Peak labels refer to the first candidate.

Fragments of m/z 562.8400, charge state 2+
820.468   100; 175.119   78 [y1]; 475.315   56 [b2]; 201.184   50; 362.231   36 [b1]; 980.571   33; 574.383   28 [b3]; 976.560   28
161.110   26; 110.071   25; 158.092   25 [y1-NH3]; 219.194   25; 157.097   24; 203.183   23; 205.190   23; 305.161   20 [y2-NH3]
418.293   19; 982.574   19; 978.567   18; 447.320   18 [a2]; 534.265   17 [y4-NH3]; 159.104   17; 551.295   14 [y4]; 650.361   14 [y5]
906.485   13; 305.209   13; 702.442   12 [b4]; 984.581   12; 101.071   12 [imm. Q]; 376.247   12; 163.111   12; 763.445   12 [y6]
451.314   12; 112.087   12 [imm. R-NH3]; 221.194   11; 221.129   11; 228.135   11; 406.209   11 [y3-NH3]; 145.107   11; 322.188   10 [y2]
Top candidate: (itraq8)-GLVQTFR
Conf.: high, 99%
Could also be: none close
Modifications: an iTRAQ 8-plex tag on the N-terminus
Share of listed intensity explained: 41%
Observed mass: 1123.665 Da
Order not shown by the fragments: none

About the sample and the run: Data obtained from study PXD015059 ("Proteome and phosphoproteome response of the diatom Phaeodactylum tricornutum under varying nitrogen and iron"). This sample is of Phaeodactylum tricornutum origin. Conditions of this sample: material: cells. Proteolysis was carried out with trypsin. The instrument was LTQ Orbitrap Velos.